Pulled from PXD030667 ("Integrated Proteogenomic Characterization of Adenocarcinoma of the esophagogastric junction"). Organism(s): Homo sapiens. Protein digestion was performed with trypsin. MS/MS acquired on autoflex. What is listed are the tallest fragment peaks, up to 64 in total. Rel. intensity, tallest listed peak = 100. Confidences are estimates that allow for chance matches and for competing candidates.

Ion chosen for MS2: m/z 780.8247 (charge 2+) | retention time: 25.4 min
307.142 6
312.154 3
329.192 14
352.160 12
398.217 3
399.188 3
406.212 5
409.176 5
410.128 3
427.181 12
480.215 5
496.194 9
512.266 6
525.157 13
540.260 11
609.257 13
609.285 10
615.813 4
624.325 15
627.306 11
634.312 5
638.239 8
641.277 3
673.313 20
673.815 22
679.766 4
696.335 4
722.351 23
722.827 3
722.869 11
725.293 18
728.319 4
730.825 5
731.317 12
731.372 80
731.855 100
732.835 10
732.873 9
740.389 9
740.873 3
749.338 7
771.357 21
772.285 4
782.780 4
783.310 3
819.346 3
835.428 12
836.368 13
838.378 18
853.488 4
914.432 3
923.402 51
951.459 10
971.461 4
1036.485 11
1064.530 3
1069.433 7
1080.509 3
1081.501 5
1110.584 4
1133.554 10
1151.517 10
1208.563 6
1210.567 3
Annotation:
y6: 634.312
y7: 749.338
y8: 836.368
y9: 923.402
y10: 1036.485
y11: 1151.517
b3: 410.128
b4: 525.157
b5: 638.239
y8-NH3: 819.346
b3-H3PO4: 312.154
b4-H3PO4: 427.181
b5-H3PO4: 540.260
Candidate: S[+79.9663]LEDISSDSSNQAK (strong)
Elemental formula: C58H98N17O31P
Calculated monoisotopic mass: 1559.6352 Da
Explained intensity: 21%
Backbone bonds with an ion: 6 of 13
Source protein: Synaptotagmin-like protein 2 (SYTL2, Q9HCH5)
Location: 511-524
Protein's organism: Homo sapiens
Order not shown by the fragments: S1-E3, S9-K14